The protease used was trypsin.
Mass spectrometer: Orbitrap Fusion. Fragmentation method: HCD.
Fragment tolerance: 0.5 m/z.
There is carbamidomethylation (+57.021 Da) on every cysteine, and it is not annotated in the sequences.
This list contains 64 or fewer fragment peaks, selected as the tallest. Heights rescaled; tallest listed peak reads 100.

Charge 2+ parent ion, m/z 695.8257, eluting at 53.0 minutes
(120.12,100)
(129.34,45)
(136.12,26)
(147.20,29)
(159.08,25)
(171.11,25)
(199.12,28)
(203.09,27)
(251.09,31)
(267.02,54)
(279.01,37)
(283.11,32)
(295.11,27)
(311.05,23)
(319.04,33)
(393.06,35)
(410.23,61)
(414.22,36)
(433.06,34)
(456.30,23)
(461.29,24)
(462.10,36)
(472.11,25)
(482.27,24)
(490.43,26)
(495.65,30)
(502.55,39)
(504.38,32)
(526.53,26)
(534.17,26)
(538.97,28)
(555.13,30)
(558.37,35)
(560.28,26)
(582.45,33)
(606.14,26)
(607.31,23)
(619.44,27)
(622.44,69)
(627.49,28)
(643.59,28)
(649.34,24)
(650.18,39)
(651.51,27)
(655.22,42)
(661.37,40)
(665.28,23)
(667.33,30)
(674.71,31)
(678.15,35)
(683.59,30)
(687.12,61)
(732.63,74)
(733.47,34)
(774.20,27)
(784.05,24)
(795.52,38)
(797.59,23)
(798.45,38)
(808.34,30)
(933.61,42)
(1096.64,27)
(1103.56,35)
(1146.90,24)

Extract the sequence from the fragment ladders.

Precursor (2+) at m/z 695.8257: neutral mass 1389.637 Da.

y ions in order from the C-terminus, measured from water plus a proton (19.018):
y1 147.20: +128.18 = K/Q
y3 319.04: +171.84 = a gap that fits A + T, or D + G (order open)
y4 433.06: +114.02 = N
y(n) 795.52: +362.46 = a gap that this step does not resolve
y(n) 1096.64: +301.12 = a gap that fits D + W (order open)
Beyond the last y ion, up to the whole peptide (MH+): 294.00 = a gap that fits F + F, or F + M(+15.99), or M + Y, or M(+15.99) + M(+15.99) (order open)

The b-ion series, read from the N-terminus, with a start of 1.007 (one proton):
b2 295.11: +294.10 = a gap that fits F + F, or F + M(+15.99), or M + Y, or M(+15.99) + M(+15.99) (order open)
b3 410.23: +115.12 = D
b5 667.33: +257.10 = a gap that fits A + W, or C(+57.02) + P, or E + K/Q, or R + T (order open)

Between the cleavages of b 410.23 and y 795.52, by the precursor mass: 185.90 = W
Between the cleavages of b 667.33 and y 795.52, by the precursor mass: 71.20 = A
Between the cleavages of b 667.33 and y 433.06, by the precursor mass: 291.26 = a gap that fits C(+57.02) + M, or K/Q + Y (order open)

Together the steps give <gap 294.10>DWA<gap 291.26>N<gap 171.84>(K/Q), with each open stretch written as its mass.

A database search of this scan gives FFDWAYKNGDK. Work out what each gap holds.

- FF: calculated 294.137, observed 294.10
- YK: calculated 291.158, observed 291.26
- GD: calculated 172.048, observed 171.84
Peptide mass: 1389.635 Da (calculated).

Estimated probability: 99%
Ion assignments:
mz,ion
147.20,y1
319.04,y3
433.06,y4
795.52,y7
1096.64,y9
622.44,y10 2+
295.11,b2
410.23,b3
667.33,b5
649.34,b5-H2O
267.02,a2
687.12,prec-H2O 2+
136.12,imm(Y)
159.08,imm(W)